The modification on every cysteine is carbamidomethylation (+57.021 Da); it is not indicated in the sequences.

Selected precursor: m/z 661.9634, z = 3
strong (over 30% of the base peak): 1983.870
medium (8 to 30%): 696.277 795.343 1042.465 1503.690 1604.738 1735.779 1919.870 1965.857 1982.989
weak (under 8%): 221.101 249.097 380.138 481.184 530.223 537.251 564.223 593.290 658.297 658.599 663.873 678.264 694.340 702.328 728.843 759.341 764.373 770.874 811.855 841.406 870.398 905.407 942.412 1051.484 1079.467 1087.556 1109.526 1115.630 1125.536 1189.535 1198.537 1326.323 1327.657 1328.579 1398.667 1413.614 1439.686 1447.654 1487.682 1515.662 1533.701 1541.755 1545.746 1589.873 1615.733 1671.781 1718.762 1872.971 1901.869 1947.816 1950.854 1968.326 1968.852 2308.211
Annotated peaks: y7 (905.407) | y8 (1042.465) | y9 (1189.535) | y12 (1503.690) | y13 (1604.738) | y14 (1735.779) | b2 (249.097) | b3 (380.138) | b4 (481.184) | b6 (696.277) | b7 (795.343) | b8 (942.412) | b9 (1079.467) | y5-CH4SO (593.290) | y6-CH4SO (694.340) | y7-CH4SO (841.406) | y9-CH4SO (1125.536) | y12-CH4SO (1439.686) | y14-CH4SO (1671.781) | y14-NH3 (1718.762) | b5-H2O (564.223) | b6-H2O (678.264) | a2 (221.101) | p (1983.870)
Interpretation: [Glu->pyro-Glu]-EHMTTNVFHFTFM[Oxidation]SEK - tentative
Observed mass: 1982.868 Da

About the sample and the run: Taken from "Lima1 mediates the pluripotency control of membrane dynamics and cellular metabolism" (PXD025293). The sample was sourced from Mus musculus. Sample conditions: treatment: proximity-dependent biotinylation of Lima1 interactors; extract: anti-biotin antibody enrichment of biotinylated peptides. Proteolytic enzyme: trypsin. Instrument = timsTOF Pro. Fragment peaks have been charge-reduced to 1+ wherever their charge could be determined.